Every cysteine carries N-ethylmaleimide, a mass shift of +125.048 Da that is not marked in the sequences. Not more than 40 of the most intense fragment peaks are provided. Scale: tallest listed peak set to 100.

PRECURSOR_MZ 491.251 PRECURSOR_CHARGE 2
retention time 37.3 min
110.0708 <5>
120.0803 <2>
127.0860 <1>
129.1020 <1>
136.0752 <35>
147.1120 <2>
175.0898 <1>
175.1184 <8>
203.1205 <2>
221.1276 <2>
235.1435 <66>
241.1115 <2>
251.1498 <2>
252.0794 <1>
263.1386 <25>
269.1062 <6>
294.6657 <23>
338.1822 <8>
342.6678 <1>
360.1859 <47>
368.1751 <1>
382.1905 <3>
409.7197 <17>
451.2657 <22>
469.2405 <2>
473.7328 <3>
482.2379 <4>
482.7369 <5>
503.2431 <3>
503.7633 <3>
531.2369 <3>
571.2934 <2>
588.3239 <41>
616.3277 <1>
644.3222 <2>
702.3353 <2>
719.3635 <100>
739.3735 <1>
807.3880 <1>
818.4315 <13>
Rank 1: YVMHLYR
Conf.: 99%
Formula: C46H68N12O10S
Intensity explained: 94%
Cleavages seen: 6 of 6
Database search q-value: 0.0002
Precursor neutral mass: 980.487 Da
Order not shown by the fragments: none
Assignments: 175.12 -> y1, 338.18 -> y2, 451.27 -> y3, 588.32 -> y4, 294.67 -> y4 2+, 719.36 -> y5, 360.19 -> y5 2+, 818.43 -> y6, 409.72 -> y6 2+, 263.14 -> b2, 531.24 -> b4, 644.32 -> b5, 807.39 -> b6, 571.29 -> y4-NH3, 702.34 -> y5-NH3, 235.14 -> a2, 503.24 -> a4, 616.33 -> a5, 482.74 -> precursor-NH3 2+, 241.11 -> int MH-CO, 251.15 -> int HL, 269.11 -> int MH, 368.18 -> int VMH, 382.19 -> int MHL, 110.07 -> immonium H, 136.08 -> immonium Y

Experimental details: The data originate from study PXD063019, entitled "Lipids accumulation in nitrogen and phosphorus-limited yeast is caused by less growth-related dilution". Species listed for the study: Yarrowia lipolytica and Rhodotorula toruloides. Sample conditions: strain: IFO0880; material: cells; method: label-free data-dependent acquisition, Orbitrap Fusion Lumos. Protein cleavage by trypsin. Ion dissociation was performed by HCD.